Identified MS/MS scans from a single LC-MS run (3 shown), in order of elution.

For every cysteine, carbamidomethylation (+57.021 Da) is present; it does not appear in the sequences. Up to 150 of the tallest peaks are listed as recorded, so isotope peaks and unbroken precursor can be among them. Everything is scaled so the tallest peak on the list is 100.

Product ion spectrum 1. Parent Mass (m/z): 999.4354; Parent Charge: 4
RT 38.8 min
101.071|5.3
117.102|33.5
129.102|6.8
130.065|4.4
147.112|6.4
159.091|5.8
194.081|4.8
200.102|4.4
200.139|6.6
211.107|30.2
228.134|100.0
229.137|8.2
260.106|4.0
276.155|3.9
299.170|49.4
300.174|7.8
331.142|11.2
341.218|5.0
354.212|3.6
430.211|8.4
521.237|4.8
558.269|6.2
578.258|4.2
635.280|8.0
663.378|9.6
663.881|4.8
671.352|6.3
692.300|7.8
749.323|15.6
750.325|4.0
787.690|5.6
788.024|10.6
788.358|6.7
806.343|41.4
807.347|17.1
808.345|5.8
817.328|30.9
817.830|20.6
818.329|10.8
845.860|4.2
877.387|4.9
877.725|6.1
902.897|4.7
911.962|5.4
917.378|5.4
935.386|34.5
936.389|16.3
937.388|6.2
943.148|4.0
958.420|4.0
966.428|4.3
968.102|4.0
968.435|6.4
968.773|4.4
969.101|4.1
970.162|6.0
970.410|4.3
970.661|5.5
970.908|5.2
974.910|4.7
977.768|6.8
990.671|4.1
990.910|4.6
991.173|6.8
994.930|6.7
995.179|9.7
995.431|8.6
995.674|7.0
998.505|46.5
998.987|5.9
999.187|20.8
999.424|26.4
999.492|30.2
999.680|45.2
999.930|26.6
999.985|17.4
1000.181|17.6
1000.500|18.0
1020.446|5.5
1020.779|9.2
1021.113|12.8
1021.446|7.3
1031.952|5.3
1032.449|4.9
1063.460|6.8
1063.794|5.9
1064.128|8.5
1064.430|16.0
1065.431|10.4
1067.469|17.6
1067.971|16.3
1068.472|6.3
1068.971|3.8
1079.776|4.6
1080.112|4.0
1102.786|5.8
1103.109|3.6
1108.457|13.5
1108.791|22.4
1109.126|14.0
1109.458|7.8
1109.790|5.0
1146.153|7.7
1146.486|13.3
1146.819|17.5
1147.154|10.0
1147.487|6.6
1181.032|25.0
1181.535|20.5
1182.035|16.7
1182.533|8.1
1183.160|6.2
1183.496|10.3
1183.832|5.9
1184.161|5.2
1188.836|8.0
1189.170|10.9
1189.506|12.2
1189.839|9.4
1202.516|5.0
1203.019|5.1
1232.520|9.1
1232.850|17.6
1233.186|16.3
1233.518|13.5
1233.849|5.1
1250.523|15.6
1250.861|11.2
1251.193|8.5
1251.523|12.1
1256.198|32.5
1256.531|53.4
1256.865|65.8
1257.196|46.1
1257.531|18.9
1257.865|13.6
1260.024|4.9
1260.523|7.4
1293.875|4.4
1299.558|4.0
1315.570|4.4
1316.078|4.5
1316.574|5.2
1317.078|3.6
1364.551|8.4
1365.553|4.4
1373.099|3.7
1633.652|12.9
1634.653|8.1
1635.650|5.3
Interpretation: VQAMQISSEKEEDDNEKRQDPGDNWEEGGGGGGGMEK as its M+1 isotope [90%]
Fragment annotation:
- 147.112: y1+
- 276.155: y2+
- 521.237: y5+
- 578.258: y6+
- 635.280: y7+
- 692.300: y8+
- 749.323: y9+
- 806.343: y10+
- 935.386: y11+
- 1064.430: y12+
- 1364.551: y14+
- 1633.652: y17+
- 817.328: y17++
- 1108.457: y31+++
- 1146.153: y32+++
- 1188.836: y33+++
- 1232.520: y34+++
- 1256.198: y35+++
- 228.134: b2+
- 299.170: b3+
- 430.211: b4+
- 558.269: b5+
- 671.352: b6+
- 1181.032: b20++
- 787.690: b20+++
- 877.387: b23+++
- 1020.446: b26+++
- 1063.460: b27+++
- 129.102: y1-H2O+
- 211.107: b2-NH3+
- 200.139: a2+
- 994.930: precursor-NH3++++
- 999.187: precursor++++
- 200.102: internal QA
- 260.106: internal MQ
- 331.142: internal QAM
- 101.071: imm. Q
- 159.091: imm. W
- 229.137: b2+ iso1
- 300.174: b3+ iso1
- 750.325: y9+ iso1
- 788.024: b20+++ iso1
- 788.358: b20+++ iso2
- 807.347: y10+ iso1
- 808.345: y10+ iso2
- 817.830: y17++ iso1
- 818.329: y17++ iso2
- 877.725: b23+++ iso1
- 936.389: y11+ iso1
- 937.388: y11+ iso2
- 995.179: precursor-NH3++++ iso1
- 995.431: precursor-NH3++++ iso2
- 995.674: precursor-NH3++++ iso3
- 1020.779: b26+++ iso1
- 1021.113: b26+++ iso2
- 1021.446: b26+++ iso3
- 1063.794: b27+++ iso1
- 1064.128: b27+++ iso2
- 1065.431: y12+ iso1
- 1108.791: y31+++ iso1
- 1109.126: y31+++ iso2
- 1109.458: y31+++ iso3
- 1146.486: y32+++ iso1
- 1146.819: y32+++ iso2
- 1147.154: y32+++ iso3
- 1181.535: b20++ iso1
- 1182.035: b20++ iso2
- 1182.533: b20++ iso3
- 1189.170: y33+++ iso1
- 1189.506: y33+++ iso2
- 1189.839: y33+++ iso3
- 1232.850: y34+++ iso1
- 1233.186: y34+++ iso2
- 1233.518: y34+++ iso3
- 1256.531: y35+++ iso1
- 1256.865: y35+++ iso2
- 1257.196: y35+++ iso3
- 1365.553: y14+ iso1
- 1634.653: y17+ iso1
- 1635.650: y17+ iso2

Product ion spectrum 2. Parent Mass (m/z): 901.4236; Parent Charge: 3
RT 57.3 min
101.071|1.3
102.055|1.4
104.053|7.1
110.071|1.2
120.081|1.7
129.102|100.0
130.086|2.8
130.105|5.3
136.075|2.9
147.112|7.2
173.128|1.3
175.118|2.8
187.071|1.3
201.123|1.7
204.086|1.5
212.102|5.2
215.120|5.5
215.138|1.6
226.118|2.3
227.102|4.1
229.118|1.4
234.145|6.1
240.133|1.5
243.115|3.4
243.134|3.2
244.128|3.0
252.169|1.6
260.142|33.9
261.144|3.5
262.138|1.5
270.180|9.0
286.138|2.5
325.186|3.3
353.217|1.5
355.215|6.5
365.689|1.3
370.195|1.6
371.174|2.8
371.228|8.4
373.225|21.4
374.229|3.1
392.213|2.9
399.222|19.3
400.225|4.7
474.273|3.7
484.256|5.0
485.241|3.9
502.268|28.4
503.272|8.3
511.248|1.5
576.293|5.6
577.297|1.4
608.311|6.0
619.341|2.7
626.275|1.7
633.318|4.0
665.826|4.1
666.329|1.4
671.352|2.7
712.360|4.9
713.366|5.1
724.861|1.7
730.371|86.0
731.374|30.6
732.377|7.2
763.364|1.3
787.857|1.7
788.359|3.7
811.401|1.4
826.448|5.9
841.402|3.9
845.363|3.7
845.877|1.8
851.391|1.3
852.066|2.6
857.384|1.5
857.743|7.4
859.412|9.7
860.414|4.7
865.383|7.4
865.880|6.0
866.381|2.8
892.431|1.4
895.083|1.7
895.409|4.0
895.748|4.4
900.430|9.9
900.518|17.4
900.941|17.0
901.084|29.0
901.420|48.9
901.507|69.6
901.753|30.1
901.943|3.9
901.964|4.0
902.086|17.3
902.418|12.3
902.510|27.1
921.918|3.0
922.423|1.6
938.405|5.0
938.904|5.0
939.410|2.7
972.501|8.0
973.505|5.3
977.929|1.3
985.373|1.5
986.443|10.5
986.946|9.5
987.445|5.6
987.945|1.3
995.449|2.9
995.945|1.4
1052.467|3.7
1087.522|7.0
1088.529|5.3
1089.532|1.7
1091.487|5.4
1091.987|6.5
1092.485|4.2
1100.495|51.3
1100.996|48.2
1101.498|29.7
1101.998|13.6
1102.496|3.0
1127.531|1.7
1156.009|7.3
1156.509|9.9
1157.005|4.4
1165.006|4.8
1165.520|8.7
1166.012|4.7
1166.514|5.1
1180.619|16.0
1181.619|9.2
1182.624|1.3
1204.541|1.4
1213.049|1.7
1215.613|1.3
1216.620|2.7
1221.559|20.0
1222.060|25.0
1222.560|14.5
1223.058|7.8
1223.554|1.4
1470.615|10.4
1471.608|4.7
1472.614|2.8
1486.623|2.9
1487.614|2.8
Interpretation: MKLEPNLGEDDEDKDLEPGPSGTSK as its M+1 isotope [90%]
Fragment annotation:
- 147.112: y1+
- 234.145: y2+
- 392.213: y4+
- 576.293: y6+
- 633.318: y7+
- 730.371: y8+
- 365.689: y8++
- 859.412: y9+
- 972.501: y10+
- 1087.522: y11+
- 1215.613: y12+
- 608.311: y12++
- 665.826: y13++
- 787.857: y15++
- 938.405: y18++
- 1100.495: y21++
- 1165.006: y22++
- 1221.559: y23++
- 260.142: b2+
- 373.225: b3+
- 502.268: b4+
- 713.366: b6+
- 826.448: b7+
- 1127.531: b10+
- 1486.623: b13+
- 865.383: b15++
- 921.918: b16++
- 986.443: b17++
- 129.102: y1-H2O+
- 130.086: y1-NH3+
- 712.360: y8-H2O+
- 841.402: y9-H2O+
- 1091.487: y21-H2O++
- 1156.009: y22-H2O++
- 243.115: b2-NH3+
- 355.215: b3-H2O+
- 484.256: b4-H2O+
- 485.241: b4-NH3+
- 977.929: b17-NH3++
- 474.273: a4+
- 895.083: precursor-H2O+++
- 895.409: precursor-NH3+++
- 901.084: precursor+++
- 187.071: internal GE
- 201.123: internal DL-CO
- 212.102: internal PN
- 215.138: internal LE-CO
- 227.102: internal EP
- 229.118: internal DL
- 243.134: internal LE
- 244.128: internal DK
- 325.186: internal PNL
- 353.217: internal KLE-H2O
- 371.228: internal KLE
- 511.248: internal PNLGE
- 626.275: internal PNLGED
- 102.055: imm. E
- 104.053: imm. M
- 130.105: y1-H2O+ iso1
- 261.144: b2+ iso1
- 374.229: b3+ iso1
- 503.272: b4+ iso1
- 577.297: y6+ iso1
- 666.329: y13++ iso1
- 731.374: y8+ iso1
- 732.377: y8+ iso2
- 788.359: y15++ iso1
- 860.414: y9+ iso1
- 865.880: b15++ iso1
- 866.381: b15++ iso2
- 895.748: precursor-NH3+++ iso1
- 901.420: precursor+++ iso1
- 901.753: precursor+++ iso2
- 902.086: precursor+++ iso3
- 922.423: b16++ iso1
- 938.904: y18++ iso1
- 939.410: y18++ iso2
- 973.505: y10+ iso1
- 986.946: b17++ iso1
- 987.445: b17++ iso2
- 987.945: b17++ iso3
- 1088.529: y11+ iso1
- 1089.532: y11+ iso2
- 1091.987: y21-H2O++ iso1
- 1092.485: y21-H2O++ iso2
- 1100.996: y21++ iso1
- 1101.498: y21++ iso2
- 1101.998: y21++ iso3
- 1156.509: y22-H2O++ iso1
- 1157.005: y22-H2O++ iso2
- 1216.620: y12+ iso1
- 1222.060: y23++ iso1
- 1222.560: y23++ iso2
- 1223.058: y23++ iso3
- 1487.614: b13+ iso1

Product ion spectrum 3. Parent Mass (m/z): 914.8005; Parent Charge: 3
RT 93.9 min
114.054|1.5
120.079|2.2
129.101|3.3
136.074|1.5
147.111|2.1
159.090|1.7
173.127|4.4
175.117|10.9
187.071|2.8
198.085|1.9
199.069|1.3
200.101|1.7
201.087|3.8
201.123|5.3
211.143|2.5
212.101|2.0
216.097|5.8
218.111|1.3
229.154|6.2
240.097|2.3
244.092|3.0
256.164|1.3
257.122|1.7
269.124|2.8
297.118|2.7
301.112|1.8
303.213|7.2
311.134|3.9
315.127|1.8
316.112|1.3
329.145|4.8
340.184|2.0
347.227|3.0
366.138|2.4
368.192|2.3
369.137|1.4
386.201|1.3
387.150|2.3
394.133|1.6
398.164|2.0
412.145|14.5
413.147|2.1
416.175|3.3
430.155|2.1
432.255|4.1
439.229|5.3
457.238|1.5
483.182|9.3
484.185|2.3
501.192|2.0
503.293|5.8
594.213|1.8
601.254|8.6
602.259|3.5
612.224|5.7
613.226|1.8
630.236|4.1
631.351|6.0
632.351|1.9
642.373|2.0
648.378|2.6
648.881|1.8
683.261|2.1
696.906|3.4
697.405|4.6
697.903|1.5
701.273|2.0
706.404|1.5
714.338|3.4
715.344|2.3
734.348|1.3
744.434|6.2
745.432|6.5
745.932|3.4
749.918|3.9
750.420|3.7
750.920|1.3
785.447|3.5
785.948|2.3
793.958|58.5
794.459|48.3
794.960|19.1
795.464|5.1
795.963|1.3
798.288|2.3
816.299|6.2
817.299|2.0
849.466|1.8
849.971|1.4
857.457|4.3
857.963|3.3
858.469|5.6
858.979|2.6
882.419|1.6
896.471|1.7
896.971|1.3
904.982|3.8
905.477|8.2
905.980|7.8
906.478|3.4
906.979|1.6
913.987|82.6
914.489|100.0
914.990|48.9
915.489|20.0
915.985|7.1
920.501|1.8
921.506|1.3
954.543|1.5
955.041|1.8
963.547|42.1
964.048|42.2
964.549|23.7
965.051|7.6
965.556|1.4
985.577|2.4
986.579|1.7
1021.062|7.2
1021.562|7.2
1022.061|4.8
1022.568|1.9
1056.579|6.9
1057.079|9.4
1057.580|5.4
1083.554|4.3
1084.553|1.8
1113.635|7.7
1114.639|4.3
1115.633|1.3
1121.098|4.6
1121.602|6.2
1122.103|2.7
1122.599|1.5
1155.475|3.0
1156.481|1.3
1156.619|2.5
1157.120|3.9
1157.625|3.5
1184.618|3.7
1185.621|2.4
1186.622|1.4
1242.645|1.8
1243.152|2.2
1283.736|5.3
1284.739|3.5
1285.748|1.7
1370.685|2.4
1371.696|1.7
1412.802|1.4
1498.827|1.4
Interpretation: EGAGDAEADPLEPPPPQQQLGLSLRR as its M+1 isotope [90%]
Fragment annotation:
- 175.117: y1+
- 648.378: y11++
- 696.906: y12++
- 745.432: y13++
- 793.958: y14++
- 858.469: y15++
- 963.547: y17++
- 1021.062: y18++
- 1056.579: y19++
- 1121.098: y20++
- 1156.619: y21++
- 1242.645: y23++
- 187.071: b2+
- 315.127: b4+
- 430.155: b5+
- 501.192: b6+
- 630.236: b7+
- 701.273: b8+
- 816.299: b9+
- 1155.475: b12+
- 785.447: y14-NH3++
- 849.466: y15-H2O++
- 954.543: y17-H2O++
- 240.097: b3-H2O+
- 297.118: b4-H2O+
- 412.145: b5-H2O+
- 483.182: b6-H2O+
- 612.224: b7-H2O+
- 683.261: b8-H2O+
- 798.288: b9-H2O+
- 173.127: internal LS-CO
- 201.087: internal AE
- 201.123: internal LS
- 211.143: internal PL
- 244.092: internal AGD
- 257.122: internal QQ
- 301.112: internal GAGD
- 316.112: internal DAE
- 340.184: internal PLE
- 387.150: internal DAEA
- 413.147: b5-H2O+ iso1
- 484.185: b6-H2O+ iso1
- 613.226: b7-H2O+ iso1
- 648.881: y11++ iso1
- 697.405: y12++ iso1
- 697.903: y12++ iso2
- 745.932: y13++ iso1
- 785.948: y14-NH3++ iso1
- 794.459: y14++ iso1
- 794.960: y14++ iso2
- 795.464: y14++ iso3
- 817.299: b9+ iso1
- 849.971: y15-H2O++ iso1
- 858.979: y15++ iso1
- 955.041: y17-H2O++ iso1
- 964.048: y17++ iso1
- 964.549: y17++ iso2
- 965.051: y17++ iso3
- 1021.562: y18++ iso1
- 1022.061: y18++ iso2
- 1022.568: y18++ iso3
- 1057.079: y19++ iso1
- 1057.580: y19++ iso2
- 1121.602: y20++ iso1
- 1122.103: y20++ iso2
- 1122.599: y20++ iso3
- 1156.481: b12+ iso1
- 1157.120: y21++ iso1
- 1157.625: y21++ iso2
- 1243.152: y23++ iso1

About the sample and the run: Species: Homo sapiens. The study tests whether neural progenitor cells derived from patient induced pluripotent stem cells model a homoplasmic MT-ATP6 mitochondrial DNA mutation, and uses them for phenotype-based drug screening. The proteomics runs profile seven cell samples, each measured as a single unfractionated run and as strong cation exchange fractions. Conditions of this sample: method: strong cation exchange fractionation; extract: strong cation exchange peptide fraction; fraction: SCX fraction 4. Digestion enzyme: trypsin. Spectra were acquired by HCD fragmentation.